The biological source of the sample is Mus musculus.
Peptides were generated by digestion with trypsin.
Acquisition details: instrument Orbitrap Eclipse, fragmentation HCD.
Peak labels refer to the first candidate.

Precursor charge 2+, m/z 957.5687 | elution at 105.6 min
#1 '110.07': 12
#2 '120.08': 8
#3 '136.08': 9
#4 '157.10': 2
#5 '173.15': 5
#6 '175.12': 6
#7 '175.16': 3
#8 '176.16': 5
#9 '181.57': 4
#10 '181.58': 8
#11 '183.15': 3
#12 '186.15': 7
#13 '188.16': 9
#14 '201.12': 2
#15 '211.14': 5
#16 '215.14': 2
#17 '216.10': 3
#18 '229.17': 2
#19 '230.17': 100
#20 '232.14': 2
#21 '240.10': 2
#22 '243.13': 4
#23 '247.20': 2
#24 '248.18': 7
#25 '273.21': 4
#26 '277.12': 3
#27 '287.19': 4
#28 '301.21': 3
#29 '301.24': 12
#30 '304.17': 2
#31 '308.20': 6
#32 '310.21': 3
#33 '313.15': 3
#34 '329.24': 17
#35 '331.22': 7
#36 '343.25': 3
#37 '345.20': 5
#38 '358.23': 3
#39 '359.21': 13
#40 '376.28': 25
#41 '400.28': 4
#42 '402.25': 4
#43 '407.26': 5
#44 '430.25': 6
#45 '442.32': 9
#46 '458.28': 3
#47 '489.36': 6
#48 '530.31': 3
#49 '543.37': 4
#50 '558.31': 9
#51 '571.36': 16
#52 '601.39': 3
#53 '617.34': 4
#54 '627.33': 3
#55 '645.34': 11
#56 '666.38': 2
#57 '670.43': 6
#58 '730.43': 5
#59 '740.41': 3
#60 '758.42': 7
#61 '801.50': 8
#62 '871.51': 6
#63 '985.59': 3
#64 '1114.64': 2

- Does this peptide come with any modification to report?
  The answer is yes: a TMT 6/10/11-plex tag on the N-terminus and a TMT 6/10/11-plex tag on K13.

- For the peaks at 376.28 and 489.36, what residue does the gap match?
  The gap amounts to 113.08; the matching residue is leucine or isoleucine (L/I) at residue mass 113.08.

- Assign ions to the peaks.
  376.28 y1 +K[TMT6plex], 489.36 y2 +L, 801.50 y5 +PSQ, 359.21 b1 +[TMT6plex]-E, 430.25 b2 +A, 558.31 b3 +Q, 645.34 b4 +S, 758.42 b5 +I, 871.51 b6 +L, 627.33 b4-H2O, 740.41 b5-H2O, 331.22 a1, 402.25 a2, 530.31 a3, 617.34 a4, 730.43 a5, 313.15 internal PSQ, 230.17 whole tag

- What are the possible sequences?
  [TMT6plex]-EAQSILLEPSQLK[TMT6plex]
P(correct): 0.99
Runners-up: none in contention

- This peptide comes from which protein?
  Lysosomal-trafficking regulator (Lyst, P97412), residues 1773 to 1785.

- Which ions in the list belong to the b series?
  b1, b2, b3, b4, b5 and b6.